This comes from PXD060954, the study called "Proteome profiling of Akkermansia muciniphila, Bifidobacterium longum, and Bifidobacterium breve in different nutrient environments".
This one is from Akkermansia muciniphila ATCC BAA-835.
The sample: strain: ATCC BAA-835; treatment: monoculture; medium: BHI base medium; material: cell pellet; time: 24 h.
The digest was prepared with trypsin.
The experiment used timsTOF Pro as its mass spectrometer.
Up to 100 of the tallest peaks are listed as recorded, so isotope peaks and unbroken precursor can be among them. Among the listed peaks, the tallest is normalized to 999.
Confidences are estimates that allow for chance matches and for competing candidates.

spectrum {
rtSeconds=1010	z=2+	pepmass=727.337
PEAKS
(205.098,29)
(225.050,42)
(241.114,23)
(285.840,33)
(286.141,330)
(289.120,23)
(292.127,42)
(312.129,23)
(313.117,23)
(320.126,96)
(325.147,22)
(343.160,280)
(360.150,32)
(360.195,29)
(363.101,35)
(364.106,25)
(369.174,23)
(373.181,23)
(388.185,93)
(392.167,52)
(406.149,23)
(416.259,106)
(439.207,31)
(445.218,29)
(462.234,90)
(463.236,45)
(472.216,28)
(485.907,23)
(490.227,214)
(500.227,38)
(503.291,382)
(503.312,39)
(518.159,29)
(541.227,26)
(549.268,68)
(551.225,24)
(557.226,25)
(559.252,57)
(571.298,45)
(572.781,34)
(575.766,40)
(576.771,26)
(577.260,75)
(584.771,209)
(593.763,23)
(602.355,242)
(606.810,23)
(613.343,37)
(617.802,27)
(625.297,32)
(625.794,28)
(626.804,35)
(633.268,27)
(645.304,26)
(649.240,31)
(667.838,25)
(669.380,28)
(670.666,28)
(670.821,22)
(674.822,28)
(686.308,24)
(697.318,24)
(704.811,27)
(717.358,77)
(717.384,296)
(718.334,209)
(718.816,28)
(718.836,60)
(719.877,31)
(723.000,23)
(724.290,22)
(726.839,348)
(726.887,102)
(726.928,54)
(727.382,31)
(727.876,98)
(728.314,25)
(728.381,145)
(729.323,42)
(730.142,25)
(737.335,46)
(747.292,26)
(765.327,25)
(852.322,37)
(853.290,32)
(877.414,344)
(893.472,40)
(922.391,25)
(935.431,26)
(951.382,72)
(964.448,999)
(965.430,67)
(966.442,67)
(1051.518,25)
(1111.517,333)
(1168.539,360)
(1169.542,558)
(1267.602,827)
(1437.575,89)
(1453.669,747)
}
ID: DAVGFSC(+57.02)DVSGLAR
P(correct): 0.99
Other possibilities: nothing close
Monoisotopic mass: 1452.6667 Da | Intensity explained: 66% | Cleavages seen: 9 of 13 | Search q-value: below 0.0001 | Source protein: HlyC/CorC family transporter (Amuc_0380, B2UNA7) | Organism: Akkermansia muciniphila | Observed mass: 1452.659 Da
Ion assignments: 205.098 is internal GF | 286.141 is b(3) | 292.127 is internal GFS | 325.147 is b(4)-H2O | 343.160 is b(4) | 416.259 is y(4) | 439.207 is y(8)(2+) | 462.234 is a(5) | 463.236 is a(5) isotope | 472.216 is b(5)-H2O | 490.227 is b(5) | 503.291 is y(5) | 549.268 is a(6) | 559.252 is b(6)-H2O | 575.766 is y(11)-H2O(2+) | 577.260 is b(6) | 584.771 is y(11)(2+) | 602.355 is y(6) | 625.297 is y(12)-H2O(2+) | 625.794 is y(12)-H2O(2+) isotope | 717.384 is y(7) | 718.334 is precursor-H2O(2+) | 718.816 is precursor-NH3(2+) | 718.836 is precursor-H2O(2+) isotope | 852.322 is b(8) | 877.414 is y(8) | 951.382 is b(9) | 964.448 is y(9) | 1111.517 is y(10) | 1168.539 is y(11) | 1267.602 is y(12) | 1453.669 is precursor